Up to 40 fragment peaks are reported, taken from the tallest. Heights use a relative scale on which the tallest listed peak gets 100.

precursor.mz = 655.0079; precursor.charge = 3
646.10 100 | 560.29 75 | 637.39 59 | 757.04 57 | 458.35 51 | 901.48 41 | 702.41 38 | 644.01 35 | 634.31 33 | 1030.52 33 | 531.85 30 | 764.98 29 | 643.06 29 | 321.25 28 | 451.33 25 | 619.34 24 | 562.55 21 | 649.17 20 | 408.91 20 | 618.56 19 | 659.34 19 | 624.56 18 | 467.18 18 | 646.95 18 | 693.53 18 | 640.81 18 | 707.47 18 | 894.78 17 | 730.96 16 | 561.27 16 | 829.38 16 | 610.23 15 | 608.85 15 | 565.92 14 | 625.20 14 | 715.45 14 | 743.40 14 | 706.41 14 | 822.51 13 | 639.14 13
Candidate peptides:
  [+304.2071]-NISQSVEGEYTYLR: secure
PTMs: a TMTpro tag on the N-terminus | Elemental formula: C80[13C]7H136N20[15N]2O29 | Calculated monoisotopic mass: 1962.0019 Da | Bond coverage: 8 of 13 | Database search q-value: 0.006 | Protein match: FACT complex subunit spt16 (dre4, Q8IRG6) | Species: Drosophila melanogaster | Residues whose order the peaks leave open: N1-S3, S5-V6, Y12-R14
Interpreted peaks:
| m/z | ion |
|---|---|
| 451.33 | y3 |
| 531.85 | b7 2+ |
| 560.29 | b8 2+ |
| 608.85 | y10 2+ |
| 619.34 | b3 |
| 649.17 | precursor-H2O 3+ |
| 706.41 | b10 2+ |
| 707.47 | y12-H2O 2+ |
| 715.45 | y5 |
| 757.04 | b11 2+ |
| 901.48 | y7 |
| 1030.52 | y8 |

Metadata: Taxon: Drosophila melanogaster. The protease used was trypsin. The peptide ions were fragmented by CID; the mass spectrometer was Orbitrap Fusion Lumos. Expect fragment mass errors of up to 0.5 m/z.